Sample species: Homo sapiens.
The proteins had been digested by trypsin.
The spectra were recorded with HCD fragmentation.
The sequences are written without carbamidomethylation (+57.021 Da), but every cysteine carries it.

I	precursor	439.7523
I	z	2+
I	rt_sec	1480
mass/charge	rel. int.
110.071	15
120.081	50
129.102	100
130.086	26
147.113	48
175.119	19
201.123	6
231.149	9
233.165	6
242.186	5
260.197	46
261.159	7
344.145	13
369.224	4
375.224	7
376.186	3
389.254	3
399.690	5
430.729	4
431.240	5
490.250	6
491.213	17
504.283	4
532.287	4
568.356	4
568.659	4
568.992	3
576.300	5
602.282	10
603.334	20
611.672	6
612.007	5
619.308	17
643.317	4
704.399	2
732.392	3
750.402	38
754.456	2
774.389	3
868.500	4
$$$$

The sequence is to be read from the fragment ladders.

The precursor appears at m/z 439.7523 with charge 2+; its neutral mass is 877.490 Da.

y-ion series, C-terminus onward, starting at 19.018 (water plus a proton):
y1 147.113: +128.095 = K
y2 260.197: +113.084 = L/I
y3 375.224: +115.027 = D
y4 490.250: +115.026 = D
y5 603.334: +113.084 = L/I
y6 750.402: +147.068 = F
From the last y ion to the intact peptide (MH+): 128.10 = K

b ions: N-terminus first, starting mass one proton (1.007):
b ion 389.254: +388.247 = a gap (residues unknown)
b ion 504.283: +115.029 = D
b ion 619.308: +115.025 = D
b ion 732.392: +113.084 = L/I
How far from the last b ion to MH+ minus water? 128.09 = K

matched_peptide = KFLDDIK; calculated_mass = 877.491 Da. Caveat: nothing in these steps tells L from I.

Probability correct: 99%
Peak annotations: 147.113 (y1), 260.197 (y2), 375.224 (y3), 490.250 (y4), 603.334 (y5), 750.402 (y6), 389.254 (b3), 504.283 (b4), 619.308 (b5), 732.392 (b6), 129.102 (y1-H2O), 130.086 (y1-NH3), 242.186 (y2-H2O), 602.282 (b5-NH3), 704.399 (a6), 431.240 (parent-NH3++), 233.165 (internal-FL-CO), 261.159 (internal-FL), 344.145 (internal-LDD), 376.186 (internal-FLD), 491.213 (internal-FLDD), 120.081 (imm. F)